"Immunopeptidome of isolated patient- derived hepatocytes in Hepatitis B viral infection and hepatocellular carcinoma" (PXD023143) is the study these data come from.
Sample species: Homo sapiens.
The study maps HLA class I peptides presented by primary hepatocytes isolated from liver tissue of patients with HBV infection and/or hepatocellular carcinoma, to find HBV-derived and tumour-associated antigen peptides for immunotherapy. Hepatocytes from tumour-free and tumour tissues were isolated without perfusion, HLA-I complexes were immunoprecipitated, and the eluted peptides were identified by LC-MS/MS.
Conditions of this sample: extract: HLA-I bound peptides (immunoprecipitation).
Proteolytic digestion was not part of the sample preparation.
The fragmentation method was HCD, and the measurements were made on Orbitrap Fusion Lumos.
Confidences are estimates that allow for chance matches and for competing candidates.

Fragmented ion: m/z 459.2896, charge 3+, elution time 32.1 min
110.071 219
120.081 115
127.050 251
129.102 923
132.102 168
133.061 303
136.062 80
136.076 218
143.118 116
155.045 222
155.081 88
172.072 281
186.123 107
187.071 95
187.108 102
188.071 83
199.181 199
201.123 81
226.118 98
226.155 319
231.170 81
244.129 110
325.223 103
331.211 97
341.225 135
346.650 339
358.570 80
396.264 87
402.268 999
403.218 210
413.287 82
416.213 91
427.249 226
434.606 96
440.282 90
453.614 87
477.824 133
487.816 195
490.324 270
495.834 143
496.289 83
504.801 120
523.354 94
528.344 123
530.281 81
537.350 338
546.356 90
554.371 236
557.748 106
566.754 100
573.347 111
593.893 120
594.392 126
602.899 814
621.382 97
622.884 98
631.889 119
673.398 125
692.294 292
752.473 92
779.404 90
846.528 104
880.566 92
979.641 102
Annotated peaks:
132.102,y1
231.170,y2
341.225,y6(2+)
752.473,y7
880.566,y8
979.641,y9
490.324,y9(2+)
554.371,y10(2+)
602.899,y11(2+)
402.268,y11(3+)
440.282,y12(3+)
172.072,b2
496.289,b5
573.347,b11(2+)
622.884,b12(2+)
594.392,y11-17(2+)
155.045,b2-17
453.614,p-17(3+)
325.223,internal PKV
413.287,internal GKKV
110.071,imm. H
Putative IDs:
#1 GNPKVKAHGKKVL: 0.99
Modified residues: none; Molecular formula: C62H110N20O15; Calculated monoisotopic mass: 1374.8460 Da; Precursor error: +0.7 ppm; Explained intensity: 39%; Cleavages seen: 9 of 12; Observed mass: 1374.847 Da; Stretches of unproven order: H8-K11